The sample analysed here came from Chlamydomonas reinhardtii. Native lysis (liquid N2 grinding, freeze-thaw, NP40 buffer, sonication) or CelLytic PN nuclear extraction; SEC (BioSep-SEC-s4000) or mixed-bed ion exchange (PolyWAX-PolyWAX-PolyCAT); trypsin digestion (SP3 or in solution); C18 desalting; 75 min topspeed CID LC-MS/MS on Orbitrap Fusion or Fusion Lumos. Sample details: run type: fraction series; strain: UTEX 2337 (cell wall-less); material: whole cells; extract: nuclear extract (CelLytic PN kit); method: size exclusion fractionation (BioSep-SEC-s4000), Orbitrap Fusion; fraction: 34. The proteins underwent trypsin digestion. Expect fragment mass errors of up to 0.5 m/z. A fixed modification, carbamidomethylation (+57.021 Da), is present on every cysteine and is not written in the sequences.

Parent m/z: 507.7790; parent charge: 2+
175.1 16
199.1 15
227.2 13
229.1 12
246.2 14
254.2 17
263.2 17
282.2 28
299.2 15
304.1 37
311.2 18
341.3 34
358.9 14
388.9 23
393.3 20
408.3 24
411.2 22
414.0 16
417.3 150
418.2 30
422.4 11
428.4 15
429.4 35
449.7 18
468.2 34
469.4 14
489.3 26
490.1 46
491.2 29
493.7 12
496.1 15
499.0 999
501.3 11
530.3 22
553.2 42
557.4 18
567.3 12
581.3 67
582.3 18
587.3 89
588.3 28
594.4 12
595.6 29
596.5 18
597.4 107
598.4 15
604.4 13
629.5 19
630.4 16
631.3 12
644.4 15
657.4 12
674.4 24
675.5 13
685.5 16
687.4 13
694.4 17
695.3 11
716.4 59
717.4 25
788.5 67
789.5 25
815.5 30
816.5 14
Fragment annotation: 282.2 b3-NH3, 304.1 y2, 408.3 y7^2, 411.2 b4-NH3, 417.3 y3, 418.2 y3 13C, 468.2 b5-NH3, 469.4 b5-NH3 13C, 499.0 p-H2O^2, 530.3 y4, 581.3 b6-NH3, 582.3 b6-NH3 13C, 587.3 y5, 588.3 y5 13C, 716.4 y6, 717.4 y6 13C, 815.5 y7, 816.5 y7 13C
Peptide: QAVEGILER
Posterior probability: 99%
Mass error: -7.0 ppm | Matched intensity: 63% | Backbone bonds with an ion: 6 of 8 | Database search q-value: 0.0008 | Protein's organism: Chlamydomonas reinhardtii